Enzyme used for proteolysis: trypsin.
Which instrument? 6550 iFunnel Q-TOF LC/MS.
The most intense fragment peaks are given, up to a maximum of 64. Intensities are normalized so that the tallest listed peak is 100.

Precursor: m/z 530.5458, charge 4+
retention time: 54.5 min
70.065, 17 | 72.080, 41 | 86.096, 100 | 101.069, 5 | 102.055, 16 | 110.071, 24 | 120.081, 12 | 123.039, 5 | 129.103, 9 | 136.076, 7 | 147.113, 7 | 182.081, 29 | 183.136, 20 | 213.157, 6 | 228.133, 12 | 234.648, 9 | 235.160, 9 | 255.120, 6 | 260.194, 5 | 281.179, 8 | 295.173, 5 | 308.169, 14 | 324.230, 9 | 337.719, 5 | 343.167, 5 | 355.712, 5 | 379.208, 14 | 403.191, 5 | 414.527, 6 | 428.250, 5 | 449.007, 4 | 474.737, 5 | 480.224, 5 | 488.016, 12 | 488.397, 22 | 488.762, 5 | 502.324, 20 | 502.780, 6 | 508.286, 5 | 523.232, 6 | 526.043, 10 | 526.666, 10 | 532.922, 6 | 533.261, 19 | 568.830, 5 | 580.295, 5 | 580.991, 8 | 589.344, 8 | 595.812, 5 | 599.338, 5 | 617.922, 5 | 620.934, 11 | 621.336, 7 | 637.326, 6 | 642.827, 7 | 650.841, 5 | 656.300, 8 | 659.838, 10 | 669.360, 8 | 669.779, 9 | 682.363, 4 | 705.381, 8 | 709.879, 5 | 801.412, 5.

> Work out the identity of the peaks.
y1 +K = 147.113 | y2 +L = 260.194 | y4^2+ +HA = 234.648 | y6^2+ +LE = 355.712 | y12^2+ = 659.838 | y16^3+ = 580.991 | y18^4+ +HA = 488.016 | y19^3+ +G = 669.360 | b3 +LGH = 308.169 | b4 +A = 379.208 | b6 +PI = 589.344 | b6^2+ = 295.173 | b14^2+ = 705.381 | b15^3+ +L = 508.286 | y1-H2O = 129.103 | y12-H2O^2+ = 650.841 | precursor-H2O^4+ = 526.043 | internal-LV = 213.157 | imm. P = 70.065 | imm. V = 72.080 | imm. L/I = 86.096 | imm. E = 102.055 | imm. H = 110.071

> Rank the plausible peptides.
LGHAPILVEHAEAALEHALK, almost certain